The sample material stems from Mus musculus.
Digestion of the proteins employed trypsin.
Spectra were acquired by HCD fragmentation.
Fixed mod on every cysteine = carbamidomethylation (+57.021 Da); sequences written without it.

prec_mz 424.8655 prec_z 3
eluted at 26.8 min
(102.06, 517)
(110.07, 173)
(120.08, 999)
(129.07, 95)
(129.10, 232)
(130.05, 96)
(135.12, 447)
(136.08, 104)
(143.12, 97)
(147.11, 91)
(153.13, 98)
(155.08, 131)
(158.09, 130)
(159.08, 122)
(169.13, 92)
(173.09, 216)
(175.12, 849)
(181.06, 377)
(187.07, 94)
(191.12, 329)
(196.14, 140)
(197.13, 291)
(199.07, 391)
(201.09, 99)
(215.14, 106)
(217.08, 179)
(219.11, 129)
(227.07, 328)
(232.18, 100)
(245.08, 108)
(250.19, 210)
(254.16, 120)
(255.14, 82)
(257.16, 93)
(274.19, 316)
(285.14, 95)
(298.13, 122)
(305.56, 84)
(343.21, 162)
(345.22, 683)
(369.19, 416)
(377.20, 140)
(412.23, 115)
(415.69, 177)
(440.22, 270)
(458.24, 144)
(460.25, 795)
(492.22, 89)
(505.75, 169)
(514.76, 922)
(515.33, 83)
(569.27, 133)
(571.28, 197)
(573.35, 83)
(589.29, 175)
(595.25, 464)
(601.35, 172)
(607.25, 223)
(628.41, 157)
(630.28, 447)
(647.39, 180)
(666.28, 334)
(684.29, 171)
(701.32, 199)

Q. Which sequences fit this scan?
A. EDPRDAEDAVR (confidence 99%)

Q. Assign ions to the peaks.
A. 514.76 y9 2+; 175.12 y1; 460.25 y4; 345.22 y3; 102.06 a1; 595.25 b5-H2O; 369.19 internal DPR; 666.28 b6-H2O; 227.07 b2-H2O; 274.19 y2; 440.22 internal PRDA; 173.09 internal AE-CO; 571.28 y5-H2O; 217.08 a2; 589.29 y5; 684.29 b6; 505.75 y9-H2O 2+; 569.27 internal PRDAE; 158.09 y1-NH3; 159.08 internal DA-CO; 298.13 b5-H2O 2+; 254.16 internal PR; 245.08 b2; 201.09 internal AE; 187.07 internal DA; 257.16 y2-NH3

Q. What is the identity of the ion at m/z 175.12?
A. m/z 175.12 is labelled y1, which refers to the last residue (R), charge 1+.

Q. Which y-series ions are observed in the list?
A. y1, y2, y3, y4, y5 and y9.

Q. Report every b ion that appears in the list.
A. b2 and b6.

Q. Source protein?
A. Serine/arginine-rich splicing factor 7 (Srsf7, Q8BL97), residues 84 to 94.